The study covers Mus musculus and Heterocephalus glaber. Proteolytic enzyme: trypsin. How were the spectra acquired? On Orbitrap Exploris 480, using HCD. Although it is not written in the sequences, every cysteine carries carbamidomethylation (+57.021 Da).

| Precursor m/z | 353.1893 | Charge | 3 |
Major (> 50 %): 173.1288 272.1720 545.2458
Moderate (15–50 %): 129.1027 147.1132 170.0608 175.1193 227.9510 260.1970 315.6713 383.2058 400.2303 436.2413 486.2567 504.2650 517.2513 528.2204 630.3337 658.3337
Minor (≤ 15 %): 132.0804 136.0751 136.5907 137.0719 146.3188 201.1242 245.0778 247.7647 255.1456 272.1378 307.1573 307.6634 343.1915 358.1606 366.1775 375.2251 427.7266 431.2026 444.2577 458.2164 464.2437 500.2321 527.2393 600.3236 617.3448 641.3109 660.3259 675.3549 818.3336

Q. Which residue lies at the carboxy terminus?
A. It is arginine (R).

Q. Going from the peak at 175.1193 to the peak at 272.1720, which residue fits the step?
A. Gap: 97.0527 | Match: proline (P) | Residue mass: 97.0528

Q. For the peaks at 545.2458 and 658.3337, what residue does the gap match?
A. The gap equals 113.0879 and corresponds to leucine or isoleucine (L/I), which has a residue mass of 113.0841.

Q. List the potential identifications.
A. WRDSLQPR
ID confidence: confident
Close rivals: n/a

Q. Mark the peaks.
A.
y2^2 136.5907
internal-SL-CO 173.1288
y1 175.1193
internal-SL 201.1242
y2-NH3 255.1456
internal-RD 272.1378
y2 272.1720
b2 343.1915
y3-NH3 383.2058
y3 400.2303
y7-NH3^2 427.7266
y7^2 436.2413
b3 458.2164
a4 517.2513
b4-H2O 527.2393
b4-NH3 528.2204
b4 545.2458
a5 630.3337
b5-NH3 641.3109
b5 658.3337

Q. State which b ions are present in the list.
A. b2, b3, b4 and b5.